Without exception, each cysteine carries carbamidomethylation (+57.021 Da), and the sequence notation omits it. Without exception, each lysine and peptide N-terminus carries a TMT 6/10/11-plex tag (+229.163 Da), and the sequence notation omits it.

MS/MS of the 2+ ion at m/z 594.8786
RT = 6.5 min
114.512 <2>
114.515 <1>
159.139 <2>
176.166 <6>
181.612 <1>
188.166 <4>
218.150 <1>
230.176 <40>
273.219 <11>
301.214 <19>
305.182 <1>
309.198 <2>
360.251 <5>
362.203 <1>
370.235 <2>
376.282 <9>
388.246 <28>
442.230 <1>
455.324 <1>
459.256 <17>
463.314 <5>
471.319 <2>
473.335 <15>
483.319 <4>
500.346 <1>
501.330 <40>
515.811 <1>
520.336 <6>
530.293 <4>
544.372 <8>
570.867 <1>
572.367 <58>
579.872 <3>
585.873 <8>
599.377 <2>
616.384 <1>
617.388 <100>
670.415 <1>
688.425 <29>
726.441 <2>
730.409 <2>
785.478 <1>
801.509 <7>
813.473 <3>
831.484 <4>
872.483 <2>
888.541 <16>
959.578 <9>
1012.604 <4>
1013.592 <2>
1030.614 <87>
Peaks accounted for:
a1+: 273.219
b1+: 301.214
y4++: 309.198
a2+: 360.251
b2-H2O+: 370.235
y1+: 376.282
b2+: 388.246
y2+: 463.314
a3+: 473.335
b3-H2O+: 483.319
b3+: 501.330
y3+: 520.336
a4+: 544.372
b4+: 572.367
precursor-H2O++: 585.873
y4-H2O+: 599.377
y4+: 617.388
y5-H2O+: 670.415
y5+: 688.425
b6+: 726.441
a7+: 785.478
y6+: 801.509
b7+: 813.473
y7+: 888.541
Proposed sequence: ASLAPGSK, secure, 99%
Modified residues: only the fixed ones
Molecular formula: C47[13C]8H95N11[15N]2O15
Monoisotopic mass: 1187.7280 Da
Precursor error: +12.3 ppm
Intensity explained: 65%
Backbone bonds with an ion: 7 of 7
Species: Escherichia coli
Measured neutral mass: 1187.743 Da

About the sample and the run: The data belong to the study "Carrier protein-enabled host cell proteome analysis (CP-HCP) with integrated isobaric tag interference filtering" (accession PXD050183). Taxonomy: Escherichia coli. Sample details: strain: DH5-alpha; material: cell lysate digest; medium: LB broth. Peptides were produced with trypsin as the protease. Instrument: Orbitrap Fusion (fragmentation by HCD).